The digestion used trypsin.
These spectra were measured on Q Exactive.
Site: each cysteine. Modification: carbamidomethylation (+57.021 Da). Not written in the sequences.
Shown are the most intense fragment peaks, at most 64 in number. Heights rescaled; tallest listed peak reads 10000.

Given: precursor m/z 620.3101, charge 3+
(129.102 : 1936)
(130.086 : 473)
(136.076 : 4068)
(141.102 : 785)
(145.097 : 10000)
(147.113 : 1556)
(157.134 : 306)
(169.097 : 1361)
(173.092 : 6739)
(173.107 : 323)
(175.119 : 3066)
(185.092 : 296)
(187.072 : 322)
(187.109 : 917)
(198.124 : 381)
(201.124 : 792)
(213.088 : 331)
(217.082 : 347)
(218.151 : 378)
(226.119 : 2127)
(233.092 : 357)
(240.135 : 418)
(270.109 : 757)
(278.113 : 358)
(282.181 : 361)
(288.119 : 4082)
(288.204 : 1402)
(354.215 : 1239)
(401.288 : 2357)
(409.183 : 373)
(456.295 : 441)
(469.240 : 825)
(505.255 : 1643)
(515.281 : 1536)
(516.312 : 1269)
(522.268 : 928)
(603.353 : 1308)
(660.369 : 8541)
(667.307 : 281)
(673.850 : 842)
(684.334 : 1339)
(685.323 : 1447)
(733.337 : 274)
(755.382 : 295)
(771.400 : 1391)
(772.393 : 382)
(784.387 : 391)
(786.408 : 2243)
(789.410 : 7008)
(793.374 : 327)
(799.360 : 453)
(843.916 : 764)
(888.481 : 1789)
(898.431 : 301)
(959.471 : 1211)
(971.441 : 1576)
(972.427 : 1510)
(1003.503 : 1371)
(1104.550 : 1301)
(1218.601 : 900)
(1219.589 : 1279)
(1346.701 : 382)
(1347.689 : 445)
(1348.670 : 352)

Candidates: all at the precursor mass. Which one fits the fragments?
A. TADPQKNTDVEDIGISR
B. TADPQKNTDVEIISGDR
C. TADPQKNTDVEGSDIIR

C
In terms of matched b and y ions, the counts are 15 for A, 15 for B and 18 for C.

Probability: 99%
Identified fragments: a2 (145.097), b2 (173.092), y1 (175.119), int DP-CO (185.092), int AD (187.072), int PQ-CO (198.124), int DP (213.088), int TD (217.082), int PQ (226.119), b3-H2O (270.109), b3 (288.119), y2 (288.204), int PQK (354.215), y3 (401.288), int DPQK (469.240), y4 (516.312), y5 (603.353), y6 (660.369), y12++ (673.850), int PQKNTD (684.334), y7-H2O (771.400), y7-NH3 (772.393), y14++ (786.408), y7 (789.410), y15++ (843.916), y8 (888.481), b9 (971.441), y9 (1003.503), y10 (1104.550), y11 (1218.601), y12 (1346.701)